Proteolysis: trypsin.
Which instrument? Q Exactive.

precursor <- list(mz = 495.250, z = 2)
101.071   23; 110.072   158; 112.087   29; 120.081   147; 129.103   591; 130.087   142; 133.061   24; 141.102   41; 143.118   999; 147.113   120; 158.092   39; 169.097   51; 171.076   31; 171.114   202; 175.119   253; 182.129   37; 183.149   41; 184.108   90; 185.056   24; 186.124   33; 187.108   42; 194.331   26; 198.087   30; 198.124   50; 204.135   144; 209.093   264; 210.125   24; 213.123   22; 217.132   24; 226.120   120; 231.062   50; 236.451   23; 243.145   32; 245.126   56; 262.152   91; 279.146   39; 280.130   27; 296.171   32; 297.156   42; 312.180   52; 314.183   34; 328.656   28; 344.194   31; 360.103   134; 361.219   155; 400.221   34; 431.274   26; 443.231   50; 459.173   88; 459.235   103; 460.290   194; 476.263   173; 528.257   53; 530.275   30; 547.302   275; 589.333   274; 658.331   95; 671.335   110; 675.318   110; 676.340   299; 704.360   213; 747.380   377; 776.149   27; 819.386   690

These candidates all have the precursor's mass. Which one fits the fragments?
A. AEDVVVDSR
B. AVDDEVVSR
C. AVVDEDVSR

B, sequence AVDDEVVSR.

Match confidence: confident
Labelled peaks:
R-NH3 immonium: 112.087
a2: 143.118
y1-NH3: 158.092
int. VS-H2O: 169.097
b2: 171.114
y1: 175.119
int. VS: 187.108
int. DD: 231.062
y2-NH3: 245.126
y2: 262.152
y3-NH3: 344.194
int. DDE: 360.103
y3: 361.219
int. VDDE: 459.173
y4: 460.290
y5: 589.333
y6: 704.360
y7: 819.386